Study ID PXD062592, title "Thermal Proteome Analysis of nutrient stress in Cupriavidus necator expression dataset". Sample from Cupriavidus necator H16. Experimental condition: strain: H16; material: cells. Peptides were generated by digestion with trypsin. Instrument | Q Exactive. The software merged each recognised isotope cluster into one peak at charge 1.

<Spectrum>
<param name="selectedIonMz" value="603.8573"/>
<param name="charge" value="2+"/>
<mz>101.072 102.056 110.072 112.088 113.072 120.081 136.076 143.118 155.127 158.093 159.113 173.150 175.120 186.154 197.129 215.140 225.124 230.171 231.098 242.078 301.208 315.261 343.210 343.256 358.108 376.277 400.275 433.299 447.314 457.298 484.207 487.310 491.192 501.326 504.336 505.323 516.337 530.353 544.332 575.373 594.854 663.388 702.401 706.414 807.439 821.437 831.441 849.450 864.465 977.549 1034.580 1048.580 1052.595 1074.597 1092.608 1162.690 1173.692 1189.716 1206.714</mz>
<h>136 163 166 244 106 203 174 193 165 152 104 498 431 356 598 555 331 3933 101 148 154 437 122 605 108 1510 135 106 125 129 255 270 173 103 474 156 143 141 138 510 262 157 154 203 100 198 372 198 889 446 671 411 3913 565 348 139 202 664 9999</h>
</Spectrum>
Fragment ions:
| m/z | ion |
|---|---|
| 102.056 | imm. E |
| 230.171 | cleaved tag |
| 315.261 | a1 |
| 343.256 | b1 |
| 376.277 | y1 |
| 400.275 | b2 |
| 457.298 | b3 |
| 487.310 | y2-H2O |
| 505.323 | y2 |
| 516.337 | a4 |
| 544.332 | b4 |
| 594.854 | prec-H2O++ |
| 663.388 | y4 |
| 702.401 | b6 |
| 807.439 | y6 |
| 831.441 | b7 |
| 864.465 | y7 |
| 1206.714 | prec |
First choice: (tmt)-LGGSGTEK(tmt)
Estimated confidence: 99%
Chemical formula: C46[13C]8H93N11[15N]2O17
Precursor mass error: -1.7 ppm
Matched intensity: 57%
Bonds covered: 6 of 7
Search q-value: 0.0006
Observed mass: 1205.700 Da
Termini: one end was not made by the enzyme
Residues whose order the peaks leave open: G5-T6